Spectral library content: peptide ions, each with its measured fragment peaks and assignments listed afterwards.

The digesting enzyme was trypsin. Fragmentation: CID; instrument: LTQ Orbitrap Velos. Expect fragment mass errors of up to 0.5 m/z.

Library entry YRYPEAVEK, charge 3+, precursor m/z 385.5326
355.3; 100 (b_5^2)
446.3; 72 (y_4)
367.1; 40
379.4; 36
341.3; 35
483.2; 32 (b_3)
375.2; 29 (y_3)
336.8; 25 (y_6^2)
376.5; 23
368.1; 22
373.5; 13
447.3; 11 (y_4+i)
276.3; 11 (y_2)
327.9; 11 (y_6-H2O^2)
557.3; 11 (y_5-H2O)
409.4; 10 (y_7-H2O^2)
325.1; 10
575.3; 10 (y_5)
377.3; 10
223.5; 9 (y_4^2)
440.4; 8 (b_7^2)
709.3; 8 (b_5)
320.2; 8 (b_2)
496.6; 7
504.9; 7
484.2; 7 (b_3+i)
520.6; 7
487.5; 6
136.0; 6
370.4; 6
323.2; 6
349.2; 6
322.2; 6
493.4; 6
369.3; 5
279.1; 5
297.1; 5
380.0; 5
290.7; 5 (b_4^2)
342.2; 5
214.0; 5
418.2; 5
303.2; 5 (b_2-NH3)
242.3; 4
357.1; 4
258.2; 4
456.1; 4
295.0; 4
339.2; 4
495.8; 4
343.2; 4
340.5; 4
346.3; 4
327.1; 4
281.0; 4
227.2; 4
309.2; 4
228.1; 4
321.1; 4
780.5; 4 (b_6)
363.5; 3
147.1; 3 (y_1)
362.2; 3
175.1; 3
Posterior probability: 0.99

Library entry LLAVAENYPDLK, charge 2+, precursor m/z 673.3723
949.5; 100 (y_8)
472.3; 74 (y_4)
1119.6; 53 (y_10)
878.5; 45 (y_7)
950.6; 44 (y_8+i)
874.4; 39 (b_8)
1048.6; 36 (y_9)
664.2; 33 (p-H2O^2)
665.0; 30
616.1; 28
560.3; 28 (y_10^2)
857.5; 28 (b_8-NH3)
749.5; 27 (y_6)
656.0; 26
635.4; 25 (y_5)
767.5; 24
298.2; 22 (b_3)
655.2; 21
1102.7; 20
875.5; 19 (b_8+i)
369.2; 19
1120.6; 18 (y_10+i)
1049.7; 17 (y_9+i)
473.3; 17 (y_4+i)
1199.7; 15 (b_11)
620.4; 15
987.6; 15
227.2; 15 (b_2)
879.6; 13 (y_7+i)
397.3; 12 (b_4)
597.4; 12 (b_6)
617.0; 12
589.4; 12
513.4; 12
468.4; 12 (b_5)
1103.5; 11
694.4; 11 (b_7-NH3)
552.7; 11
1200.7; 10 (b_11+i)
789.5; 10
650.8; 10
1086.6; 9 (b_10)
199.2; 9 (a_2)
775.5; 8
768.6; 8
750.5; 8 (y_6+i)
652.3; 8
1087.6; 8 (b_10+i)
440.4; 7 (a_5)
988.6; 7
518.4; 7
786.6; 7
355.3; 7
1147.8; 7
579.3; 7 (b_6-H2O)
660.9; 7
417.3; 6
561.2; 6
711.3; 6 (b_7)
642.4; 6
1104.7; 6
1182.7; 6 (b_11-NH3)
721.4; 6
858.6; 6 (b_8-NH3+i)
Posterior probability: 0.99

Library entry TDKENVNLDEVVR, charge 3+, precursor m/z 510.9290
617.4; 100 (y_5)
502.3; 74 (y_4)
457.9; 62 (b_8^2)
499.4; 51
401.3; 43 (b_7^2)
493.2; 34
449.4; 33
730.5; 29 (y_6)
422.9; 29 (y_7^2)
392.8; 25
687.4; 25 (b_6)
658.1; 24 (y_11^2)
618.4; 22 (y_5+i)
373.3; 22 (y_3)
571.4; 18
844.5; 18 (y_7)
801.4; 17 (b_7)
330.3; 15
621.0; 15
274.2; 14 (y_2)
365.7; 13 (y_6^2)
494.2; 13
629.5; 13 (b_11^2)
731.6; 13 (y_6+i)
579.9; 12 (b_10^2)
503.3; 11 (y_4+i)
469.0; 10
344.3; 10 (b_6^2)
802.5; 10 (b_7+i)
670.6; 10
688.5; 9 (b_6+i)
483.1; 9
588.3; 9 (b_5)
443.7; 9
435.3; 9
649.6; 8
679.0; 8 (b_12^2)
444.5; 8
448.5; 8
845.5; 7 (y_7+i)
472.4; 7 (y_8^2)
335.9; 7
366.4; 6
440.4; 6
659.3; 6
498.0; 6
492.5; 6
452.1; 6
490.4; 5
459.0; 5
489.3; 5
403.4; 5
612.6; 5
374.3; 5 (y_3+i)
707.4; 5
475.3; 5
441.3; 5
414.1; 5
599.3; 4 (y_5-H2O)
379.3; 4
484.1; 4
784.5; 4
643.6; 4
433.2; 4
Posterior probability: 0.99

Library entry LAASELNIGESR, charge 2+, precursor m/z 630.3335
621.2; 100 (p-H2O^2)
612.2; 81
479.3; 49
675.4; 49 (y_6)
788.5; 47 (y_7)
613.1; 42
622.0; 39
538.3; 36 (y_10^2)
466.9; 30
932.5; 30
448.3; 29 (y_4)
957.5; 29
551.7; 29
1004.5; 25 (y_9)
315.1; 24 (a_4)
917.5; 24 (y_8)
529.1; 24
989.6; 24
682.4; 23 (b_7-NH3)
681.4; 21 (b_7-H2O)
812.6; 21 (b_8)
585.3; 20 (b_6)
561.3; 20 (y_5)
1075.6; 19 (y_10)
586.3; 18
598.5; 18
578.4; 18
789.5; 17 (y_7+i)
729.6; 17
618.3; 16
707.2; 16
944.5; 15
597.6; 14
795.6; 14
595.4; 14
596.7; 14
545.2; 14
497.6; 14
391.3; 14 (y_3)
573.9; 13 (y_11^2)
902.4; 13
845.3; 13
567.3; 13 (b_6-H2O)
833.5; 13
699.3; 13 (b_7)
998.6; 12 (b_10)
608.9; 12
472.2; 12 (b_5)
591.7; 12
988.7; 12
577.2; 12
506.5; 12
796.5; 12
933.4; 11
432.2; 11
602.6; 11
401.2; 10
579.4; 10
815.3; 10
1076.6; 10 (y_10+i)
603.9; 10
587.4; 10
594.2; 10
837.1; 10
Posterior probability: 0.99

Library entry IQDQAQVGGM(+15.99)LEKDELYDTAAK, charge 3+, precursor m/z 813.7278
1099.9; 100 (y_20^2)
1100.7; 37
802.4; 18
1042.4; 16 (y_19^2)
829.1; 15 (y_15^2)
942.7; 14 (y_17^2)
878.8; 14 (y_16^2)
978.3; 13 (y_18^2)
796.6; 12
776.4; 11 (y_21^3)
792.6; 10
1068.2; 10
770.5; 8
934.0; 7
829.9; 7
1033.9; 7
787.2; 6
979.2; 6
1155.7; 6
1091.8; 5
910.7; 5
1091.0; 5
783.7; 4
1154.7; 4
801.2; 4
1026.9; 4
1025.6; 4
795.4; 4
1163.7; 3 (y_21^2)
779.2; 3
797.7; 3
781.5; 3 (y_7)
946.8; 3
242.1; 3 (b_2)
736.1; 3
1069.1; 3
968.7; 3
1147.4; 3
803.2; 3
777.3; 3
684.4; 3 (b_6)
668.4; 2 (y_6)
793.3; 2
1112.1; 2
782.7; 2
1043.3; 2
943.5; 2
698.4; 2 (y_12^2)
859.3; 2
1102.8; 2
786.5; 2
734.9; 2
1177.8; 2
766.6; 2
900.0; 2
577.4; 2
872.8; 2
1169.7; 2
538.4; 2
879.8; 2
716.4; 2
1044.5; 2
901.8; 2
642.6; 2
Posterior probability: 0.99